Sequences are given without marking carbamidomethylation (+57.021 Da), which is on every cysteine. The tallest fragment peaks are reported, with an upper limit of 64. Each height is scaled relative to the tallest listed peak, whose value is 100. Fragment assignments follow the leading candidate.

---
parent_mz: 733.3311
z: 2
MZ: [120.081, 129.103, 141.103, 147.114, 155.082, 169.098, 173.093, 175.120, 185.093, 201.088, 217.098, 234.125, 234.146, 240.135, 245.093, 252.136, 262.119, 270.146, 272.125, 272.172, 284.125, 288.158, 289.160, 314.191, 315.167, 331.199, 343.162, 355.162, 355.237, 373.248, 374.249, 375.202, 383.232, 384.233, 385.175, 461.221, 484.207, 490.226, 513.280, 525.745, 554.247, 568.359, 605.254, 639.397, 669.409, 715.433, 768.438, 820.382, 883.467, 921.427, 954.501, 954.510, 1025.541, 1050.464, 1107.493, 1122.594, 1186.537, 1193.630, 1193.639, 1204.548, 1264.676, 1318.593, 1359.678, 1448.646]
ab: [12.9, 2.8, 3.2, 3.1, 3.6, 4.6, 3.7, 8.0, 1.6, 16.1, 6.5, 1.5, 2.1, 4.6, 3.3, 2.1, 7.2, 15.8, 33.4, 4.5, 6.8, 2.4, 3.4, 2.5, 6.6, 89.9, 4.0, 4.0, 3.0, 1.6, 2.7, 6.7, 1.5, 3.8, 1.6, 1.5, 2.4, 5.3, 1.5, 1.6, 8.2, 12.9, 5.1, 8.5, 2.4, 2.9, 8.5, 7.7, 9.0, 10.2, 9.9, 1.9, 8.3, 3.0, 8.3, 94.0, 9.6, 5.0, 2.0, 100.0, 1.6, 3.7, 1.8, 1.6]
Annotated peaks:
  175.120 y1
  375.202 y3
  490.226 y4
  605.254 y5
  820.382 y7
  921.427 y8
  461.221 y8^2
  1050.464 y9
  525.745 y9^2
  1107.493 y10
  554.247 y10^2
  1204.548 y11
  1318.593 y12
  262.119 b2
  1186.537 y11-18
  245.093 b2-17
  234.125 a2
  284.125 internal PGE
  385.175 internal PGET
  120.081 F immonium
Call: FNPGETSKDDAER, secure
PTMs: none
Monoisotopic mass: 1464.6481 Da
Precursor mass error: -0.3 ppm
Share of listed intensity explained: 34%
Bonds covered: 10 of 12
From protein: Phosphoglycerate kinase (pgk, A0ABY3ZB14)
Residues: 120-132
Neutral mass: 1464.648 Da
Stretches of unproven order: S7-K8, A11-E12

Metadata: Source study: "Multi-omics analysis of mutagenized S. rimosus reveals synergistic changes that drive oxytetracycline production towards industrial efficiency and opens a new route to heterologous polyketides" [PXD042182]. Sample species: Streptomyces rimosus subsp. rimosus. Recorded for this sample: material: cells. Digested with trypsin. Spectra were acquired on Q Exactive HF. Multiply charged fragments may be listed at their singly charged m/z, since the data were charge-deconvoluted.